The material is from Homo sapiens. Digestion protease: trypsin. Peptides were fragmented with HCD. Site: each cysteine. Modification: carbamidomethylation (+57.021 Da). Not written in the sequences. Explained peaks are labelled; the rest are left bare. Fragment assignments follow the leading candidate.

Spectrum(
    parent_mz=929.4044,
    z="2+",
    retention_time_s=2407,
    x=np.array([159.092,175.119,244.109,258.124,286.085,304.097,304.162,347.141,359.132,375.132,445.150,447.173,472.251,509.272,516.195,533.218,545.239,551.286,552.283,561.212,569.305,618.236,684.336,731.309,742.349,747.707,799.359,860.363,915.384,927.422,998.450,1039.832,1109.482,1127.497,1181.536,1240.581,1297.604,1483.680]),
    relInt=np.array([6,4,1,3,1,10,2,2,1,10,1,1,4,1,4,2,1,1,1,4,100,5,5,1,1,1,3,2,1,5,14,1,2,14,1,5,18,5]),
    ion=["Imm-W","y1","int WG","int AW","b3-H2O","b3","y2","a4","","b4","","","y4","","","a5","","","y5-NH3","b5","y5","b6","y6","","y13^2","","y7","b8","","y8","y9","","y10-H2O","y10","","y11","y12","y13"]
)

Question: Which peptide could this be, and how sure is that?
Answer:
#1 GDMAWGLEAQDDPPAER	0.99

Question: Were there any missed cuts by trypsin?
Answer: Count: 0.

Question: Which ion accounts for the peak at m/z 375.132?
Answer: It is b4 at m/z 375.132: the first 4 residues (GDMA), charge 1+.

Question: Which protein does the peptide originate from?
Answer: Zinc finger protein 19 (ZNF19, P17023), residues 69 to 85.